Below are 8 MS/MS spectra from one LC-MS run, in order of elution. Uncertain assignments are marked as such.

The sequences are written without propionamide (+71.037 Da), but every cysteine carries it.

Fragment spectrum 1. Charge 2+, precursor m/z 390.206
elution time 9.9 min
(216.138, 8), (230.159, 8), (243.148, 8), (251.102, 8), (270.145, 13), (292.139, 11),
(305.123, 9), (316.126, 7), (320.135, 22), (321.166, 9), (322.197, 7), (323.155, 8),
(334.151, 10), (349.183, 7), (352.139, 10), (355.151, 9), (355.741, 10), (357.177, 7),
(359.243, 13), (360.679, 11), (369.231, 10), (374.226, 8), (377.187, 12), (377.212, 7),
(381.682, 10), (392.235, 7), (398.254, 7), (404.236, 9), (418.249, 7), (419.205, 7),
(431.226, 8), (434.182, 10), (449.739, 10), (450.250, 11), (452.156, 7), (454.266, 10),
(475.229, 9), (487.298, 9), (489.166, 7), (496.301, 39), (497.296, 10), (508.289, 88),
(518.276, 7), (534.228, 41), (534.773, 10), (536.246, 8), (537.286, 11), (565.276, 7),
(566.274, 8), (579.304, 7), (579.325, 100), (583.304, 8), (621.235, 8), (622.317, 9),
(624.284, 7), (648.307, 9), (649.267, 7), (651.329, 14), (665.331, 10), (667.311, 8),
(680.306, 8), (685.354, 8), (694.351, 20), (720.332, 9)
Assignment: unknown

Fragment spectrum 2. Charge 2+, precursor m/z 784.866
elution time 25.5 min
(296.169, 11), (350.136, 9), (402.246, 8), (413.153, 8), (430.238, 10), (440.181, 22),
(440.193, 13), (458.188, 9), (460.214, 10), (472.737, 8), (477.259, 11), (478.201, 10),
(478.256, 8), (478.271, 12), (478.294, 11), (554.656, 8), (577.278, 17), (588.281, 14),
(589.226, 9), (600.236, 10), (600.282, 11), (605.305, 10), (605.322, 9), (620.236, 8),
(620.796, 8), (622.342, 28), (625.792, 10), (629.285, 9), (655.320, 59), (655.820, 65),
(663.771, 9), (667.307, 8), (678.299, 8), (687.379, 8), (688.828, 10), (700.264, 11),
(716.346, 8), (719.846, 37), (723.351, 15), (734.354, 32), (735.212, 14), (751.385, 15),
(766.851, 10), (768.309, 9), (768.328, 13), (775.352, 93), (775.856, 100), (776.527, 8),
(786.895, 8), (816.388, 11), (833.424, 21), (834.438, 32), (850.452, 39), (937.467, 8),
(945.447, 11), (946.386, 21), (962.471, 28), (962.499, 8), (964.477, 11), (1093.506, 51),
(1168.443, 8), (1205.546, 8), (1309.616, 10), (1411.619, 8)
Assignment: no reliable match
A peptide near this m/z would explain some peaks: EEAQMEVEQYRR, charge 2, m/z 784.36; its peaks: b4 458.19, b5 589.23, y4 622.34, y5 751.39, y6 850.45, b8 946.39

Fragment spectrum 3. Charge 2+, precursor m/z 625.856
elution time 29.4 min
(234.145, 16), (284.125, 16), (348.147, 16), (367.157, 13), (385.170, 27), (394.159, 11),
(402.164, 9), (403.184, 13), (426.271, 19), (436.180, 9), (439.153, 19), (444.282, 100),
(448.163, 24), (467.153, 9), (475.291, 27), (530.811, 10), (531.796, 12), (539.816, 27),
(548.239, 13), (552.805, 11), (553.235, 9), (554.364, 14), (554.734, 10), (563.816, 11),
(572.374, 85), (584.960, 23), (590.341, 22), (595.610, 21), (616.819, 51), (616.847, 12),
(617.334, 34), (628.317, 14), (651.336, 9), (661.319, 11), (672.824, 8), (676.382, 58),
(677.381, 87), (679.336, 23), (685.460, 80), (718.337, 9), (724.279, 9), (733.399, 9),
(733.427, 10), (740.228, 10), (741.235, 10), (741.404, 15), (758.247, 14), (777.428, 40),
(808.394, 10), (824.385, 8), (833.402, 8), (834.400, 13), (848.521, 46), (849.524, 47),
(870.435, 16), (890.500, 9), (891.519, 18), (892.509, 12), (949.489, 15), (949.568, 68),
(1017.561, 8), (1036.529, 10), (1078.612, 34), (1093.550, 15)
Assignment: not identified

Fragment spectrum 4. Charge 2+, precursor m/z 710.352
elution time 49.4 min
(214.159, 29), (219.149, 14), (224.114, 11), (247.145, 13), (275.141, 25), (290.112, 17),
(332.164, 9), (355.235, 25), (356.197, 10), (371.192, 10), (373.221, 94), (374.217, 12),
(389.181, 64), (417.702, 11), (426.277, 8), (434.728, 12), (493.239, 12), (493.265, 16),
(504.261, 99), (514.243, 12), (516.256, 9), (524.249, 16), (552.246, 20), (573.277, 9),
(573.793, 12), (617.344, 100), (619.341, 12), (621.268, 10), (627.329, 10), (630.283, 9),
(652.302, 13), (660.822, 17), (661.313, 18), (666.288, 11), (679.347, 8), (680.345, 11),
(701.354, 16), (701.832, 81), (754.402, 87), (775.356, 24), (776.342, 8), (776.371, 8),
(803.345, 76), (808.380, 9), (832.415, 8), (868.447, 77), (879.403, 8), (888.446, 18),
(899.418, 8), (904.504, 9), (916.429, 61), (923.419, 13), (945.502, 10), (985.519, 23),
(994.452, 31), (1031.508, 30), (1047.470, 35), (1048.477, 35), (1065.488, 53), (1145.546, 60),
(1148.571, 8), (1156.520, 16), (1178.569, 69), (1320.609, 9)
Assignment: no peptide assigned

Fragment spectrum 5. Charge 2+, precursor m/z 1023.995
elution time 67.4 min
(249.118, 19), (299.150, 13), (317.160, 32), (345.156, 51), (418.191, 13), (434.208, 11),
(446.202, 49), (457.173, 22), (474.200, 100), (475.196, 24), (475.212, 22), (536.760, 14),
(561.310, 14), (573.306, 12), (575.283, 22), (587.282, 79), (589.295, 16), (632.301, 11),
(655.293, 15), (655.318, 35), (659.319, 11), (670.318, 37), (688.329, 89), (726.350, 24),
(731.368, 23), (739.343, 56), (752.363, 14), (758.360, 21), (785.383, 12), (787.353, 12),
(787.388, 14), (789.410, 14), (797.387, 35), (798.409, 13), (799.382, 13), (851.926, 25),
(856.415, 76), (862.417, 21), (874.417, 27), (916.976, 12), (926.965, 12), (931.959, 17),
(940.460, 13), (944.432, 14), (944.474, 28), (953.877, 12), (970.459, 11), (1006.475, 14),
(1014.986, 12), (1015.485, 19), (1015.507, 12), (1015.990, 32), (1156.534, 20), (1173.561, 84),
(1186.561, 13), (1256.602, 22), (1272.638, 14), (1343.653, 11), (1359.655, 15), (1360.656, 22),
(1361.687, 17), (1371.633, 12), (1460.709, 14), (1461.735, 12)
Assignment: no confident match

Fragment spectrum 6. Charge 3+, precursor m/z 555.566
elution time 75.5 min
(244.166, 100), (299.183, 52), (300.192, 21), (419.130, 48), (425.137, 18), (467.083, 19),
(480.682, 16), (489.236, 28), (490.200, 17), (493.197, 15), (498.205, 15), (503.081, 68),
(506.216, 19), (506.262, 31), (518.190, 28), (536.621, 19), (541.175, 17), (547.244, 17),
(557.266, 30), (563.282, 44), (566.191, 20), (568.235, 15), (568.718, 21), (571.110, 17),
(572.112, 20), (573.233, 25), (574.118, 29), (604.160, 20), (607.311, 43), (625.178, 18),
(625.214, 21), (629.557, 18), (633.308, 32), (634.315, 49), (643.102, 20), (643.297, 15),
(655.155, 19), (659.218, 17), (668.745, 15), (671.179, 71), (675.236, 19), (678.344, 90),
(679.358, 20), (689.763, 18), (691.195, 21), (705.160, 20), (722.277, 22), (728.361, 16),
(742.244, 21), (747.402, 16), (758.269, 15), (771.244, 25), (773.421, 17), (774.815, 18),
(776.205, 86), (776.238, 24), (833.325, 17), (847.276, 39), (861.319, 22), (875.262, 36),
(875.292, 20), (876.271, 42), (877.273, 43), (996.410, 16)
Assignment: no confident match

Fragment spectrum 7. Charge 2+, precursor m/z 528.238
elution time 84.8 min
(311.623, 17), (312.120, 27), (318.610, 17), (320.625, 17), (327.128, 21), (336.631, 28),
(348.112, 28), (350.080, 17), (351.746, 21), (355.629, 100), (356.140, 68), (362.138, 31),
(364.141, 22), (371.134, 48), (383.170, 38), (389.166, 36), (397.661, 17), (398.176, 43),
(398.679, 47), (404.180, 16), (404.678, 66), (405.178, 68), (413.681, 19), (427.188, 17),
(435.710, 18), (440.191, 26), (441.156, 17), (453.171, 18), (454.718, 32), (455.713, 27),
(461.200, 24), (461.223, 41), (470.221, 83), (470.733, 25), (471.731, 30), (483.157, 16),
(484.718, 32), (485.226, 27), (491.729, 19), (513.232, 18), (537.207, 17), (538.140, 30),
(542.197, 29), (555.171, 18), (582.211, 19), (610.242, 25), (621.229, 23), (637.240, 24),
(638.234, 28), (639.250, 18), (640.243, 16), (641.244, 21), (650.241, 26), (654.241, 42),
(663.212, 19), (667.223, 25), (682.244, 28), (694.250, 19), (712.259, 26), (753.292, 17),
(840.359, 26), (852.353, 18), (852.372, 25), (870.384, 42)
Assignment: none found

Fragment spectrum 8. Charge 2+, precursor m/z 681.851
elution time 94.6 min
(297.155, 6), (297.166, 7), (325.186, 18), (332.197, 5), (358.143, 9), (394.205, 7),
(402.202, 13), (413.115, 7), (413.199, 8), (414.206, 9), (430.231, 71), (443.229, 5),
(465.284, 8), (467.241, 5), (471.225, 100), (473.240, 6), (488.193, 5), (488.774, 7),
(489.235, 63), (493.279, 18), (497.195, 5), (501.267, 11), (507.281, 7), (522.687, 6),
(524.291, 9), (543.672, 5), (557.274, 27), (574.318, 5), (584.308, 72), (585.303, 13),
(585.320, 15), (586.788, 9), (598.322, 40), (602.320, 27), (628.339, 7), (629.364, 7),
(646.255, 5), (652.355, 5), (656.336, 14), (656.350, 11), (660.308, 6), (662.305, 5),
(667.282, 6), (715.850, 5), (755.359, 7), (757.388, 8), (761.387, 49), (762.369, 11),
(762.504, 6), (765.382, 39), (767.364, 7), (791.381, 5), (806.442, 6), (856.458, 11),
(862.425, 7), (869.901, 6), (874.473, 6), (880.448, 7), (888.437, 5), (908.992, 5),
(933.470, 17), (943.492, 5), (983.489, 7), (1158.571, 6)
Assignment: none found

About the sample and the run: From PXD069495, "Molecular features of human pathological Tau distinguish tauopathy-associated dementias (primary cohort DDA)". This one is from Homo sapiens. Recorded for this sample: material: cerebral cortex; clinical group: chronic traumatic encephalopathy; extract: sarkosyl-insoluble fraction. The protease here was trypsin. What were the spectra measured on? timsTOF Pro.